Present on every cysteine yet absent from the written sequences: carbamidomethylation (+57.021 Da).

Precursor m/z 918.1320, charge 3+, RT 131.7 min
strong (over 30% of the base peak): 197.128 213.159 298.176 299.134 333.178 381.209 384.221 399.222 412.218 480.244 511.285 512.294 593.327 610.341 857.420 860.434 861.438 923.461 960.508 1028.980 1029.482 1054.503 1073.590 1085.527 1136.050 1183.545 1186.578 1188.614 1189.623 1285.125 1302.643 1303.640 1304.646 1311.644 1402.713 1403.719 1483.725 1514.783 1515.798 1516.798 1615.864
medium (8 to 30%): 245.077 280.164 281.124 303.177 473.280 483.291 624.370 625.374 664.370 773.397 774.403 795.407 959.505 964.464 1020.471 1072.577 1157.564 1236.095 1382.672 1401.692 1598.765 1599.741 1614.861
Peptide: AIPVTTIETDLDTAKEMGAMALFGEK
Confidence: 0.99
Not ruled out: -
Modified residues: none; Chemical formula: C120H198N28O41S2; Intensity explained: 38%; Protein: Alanine--tRNA ligase (alaS, Q8CWY0); Order taken from the database: A1-P3, T9-L11, G18-A19, G24-E25
What each peak is:
y3	333.178
y4	480.244
y5	593.327
y6	664.370
y7	795.407
y9	923.461
y10	1054.503
y11	1183.545
y12	1311.644
y13	1382.672
y14	1483.725
y15	1598.765
y18++	964.464
y19++	1028.980
y20++	1085.527
y21++	1136.050
y22++	1186.578
y23++	1236.095
b25++	1303.640
y19-NH3++	1020.471
internal PVT-H2O	280.164
internal PVT	298.176
internal PVTT	399.222
y19++ iso1	1029.482

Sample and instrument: Organism(s): Streptococcus mutans serotype C. Sample conditions: material: cytoplasmic membrane; medium: Terleckyj defined medium; genotype: srtA deletion. Proteolysis: trypsin. Measured on Q Exactive HF.